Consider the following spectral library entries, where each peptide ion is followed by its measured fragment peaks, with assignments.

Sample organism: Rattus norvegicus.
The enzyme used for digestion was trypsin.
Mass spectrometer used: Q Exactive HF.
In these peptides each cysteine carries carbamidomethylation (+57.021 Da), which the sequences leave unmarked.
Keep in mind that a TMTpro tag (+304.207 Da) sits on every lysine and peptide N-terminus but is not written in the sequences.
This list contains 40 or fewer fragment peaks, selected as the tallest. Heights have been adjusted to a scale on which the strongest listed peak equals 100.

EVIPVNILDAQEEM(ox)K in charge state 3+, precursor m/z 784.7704
110.0712; 4 | 120.0807; 3 | 169.1335; 4 (int. PV-CO) | 197.1284; 4 (int. PV)
200.1393; 4 | 230.1702; 3 | 305.2144; 4 (cleaved tag) | 311.1714; 27 (int. PVN)
388.2883; 4 | 424.2556; 4 (int. IPVN) | 434.2570; 7 (b1) | 451.3200; 17 (y1)
533.3256; 27 (b2) | 534.3577; 8 (y2-CH4SO) | 535.8339; 4 | 598.3552; 9 (y2)
618.4148; 4 (a3) | 646.4098; 100 (b3) | 652.3670; 5 (int. PVNILD) | 663.3999; 11 (y3-CH4SO)
709.3871; 3 (y3-H2O) | 727.3977; 12 (y3) | 743.4620; 8 (b4) | 774.4320; 4
792.4427; 10 (y4-CH4SO) | 838.4294; 3 (y4-H2O) | 842.5307; 20 (b5) | 856.4401; 11 (y4)
903.4749; 5 | 920.5012; 4 (y5-CH4SO) | 956.5735; 41 (b6) | 966.4876; 3 (y5-H2O)
984.4977; 4 (y5) | 991.5388; 3 (y6-CH4SO) | 1055.5354; 3 (y6) | 1069.6584; 7 (b7)
1106.5653; 6 (y7-CH4SO) | 1170.5626; 5 (y7) | 1297.7711; 3 (b9) | 1720.9749; 3
Confidence: 99%

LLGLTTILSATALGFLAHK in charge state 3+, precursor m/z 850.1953
110.0711; 11 (immonium H) | 120.0807; 13 (immonium F) | 305.2143; 15 (cleaved tag) | 348.2563; 10
388.2876; 13 | 418.2983; 21 (b1) | 451.3197; 64 (y1) | 531.3822; 16 (b2)
588.3765; 84 (y2) | 659.4157; 71 (y3) | 701.4879; 36 (b4) | 772.4998; 41 (y4)
784.5253; 19 (b5-H2O) | 802.5355; 31 (b5) | 867.5616; 40 | 885.5722; 100 (b6-H2O)
903.5828; 57 (b6) | 917.5366; 10 | 919.5681; 28 (y5) | 976.5897; 85 (y6)
998.6565; 98 (b7-H2O) | 1016.6671; 79 (b7) | 1089.6740; 40 (y7) | 1129.7513; 73 (b8)
1194.7216; 12 | 1195.2234; 31 | 1196.7277; 16 | 1198.7729; 20 (b9-H2O)
1216.7830; 33 (b9) | 1261.7596; 25 (y9) | 1269.8098; 28 (b10-H2O) | 1332.7955; 15 (y10)
1370.8579; 31 (b11-H2O) | 1388.8687; 19 (b11) | 1419.8284; 26 (y11) | 1441.8948; 41 (b12-H2O)
1532.9125; 17 (y12) | 1698.9091; 18 | 2319.4109; 20 | 2547.5691; 62
Confidence: 99%

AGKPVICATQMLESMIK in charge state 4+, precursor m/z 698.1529
217.1365; 5 | 230.1132; 5 (int. TQ) | 230.1698; 4 | 315.1118; 9
451.3194; 58 (y1) | 564.4034; 59 (y2) | 695.4438; 14 (y3) | 735.4023; 6
782.4757; 24 (y4) | 865.5740; 36 (b3) | 893.5074; 4 (y5-H2O) | 911.5178; 15 (y5)
962.6262; 5 (b4) | 1024.6014; 5 (y6) | 1033.7000; 8 (a5) | 1061.6951; 65 (b5)
1146.7834; 6 (a6) | 1174.7791; 100 (b6) | 1243.8003; 20 | 1306.8146; 5 (a7)
1314.8380; 10 | 1334.8097; 47 (b7) | 1377.8523; 4 (a8) | 1405.8469; 48 (b8)
1462.8733; 4 | 1478.9003; 5 (a9) | 1488.8835; 33 (b9-H2O) | 1506.8958; 54 (b9)
1523.9208; 13 | 1590.9279; 4 | 1606.9583; 13 (a10) | 1616.9418; 33 (b10-H2O)
1634.9518; 84 (b10) | 1721.9937; 4 | 1737.9971; 4 (a11) | 1748.9709; 5 (b11-NH3)
1765.9917; 53 (b11) | 1879.0756; 8 (b12) | 2008.1187; 5 (b13) | 2077.1396; 10 (b14-H2O)
Confidence: 99%

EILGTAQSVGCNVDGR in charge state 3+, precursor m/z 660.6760
141.0658; 5 | 159.1126; 6 | 175.1187; 4 (y1) | 198.0871; 6
200.1028; 6 (int. AQ) | 218.0591; 3 (int. GC) | 232.1402; 35 (y2) | 254.1498; 4
269.1244; 5 | 347.1671; 8 (y3) | 434.2565; 24 (b1) | 446.2354; 4 (y4)
451.3195; 4 | 519.3456; 6 (a2) | 547.3407; 58 (b2) | 560.2781; 10 (y5)
580.3621; 4 | 717.4462; 43 (b4) | 720.3086; 16 (y6) | 757.3795; 6
760.3030; 5 (y7-NH3) | 772.4882; 5 | 774.4634; 7 | 777.3298; 100 (y7)
790.4985; 8 (a5) | 800.4830; 38 (b5-H2O) | 818.4935; 36 (b5) | 843.5250; 13
871.5197; 19 (b6-H2O) | 876.3980; 31 (y8) | 889.5306; 22 (b6) | 963.4302; 50 (y9)
1017.5890; 4 (b7) | 1073.4794; 6 (y10-H2O) | 1074.4646; 11 (y10-NH3) | 1086.6104; 14 (b8-H2O)
1091.4891; 17 (y10) | 1104.6201; 5 (b8) | 1162.5269; 4 (y11) | 1183.6442; 7
Confidence: 99%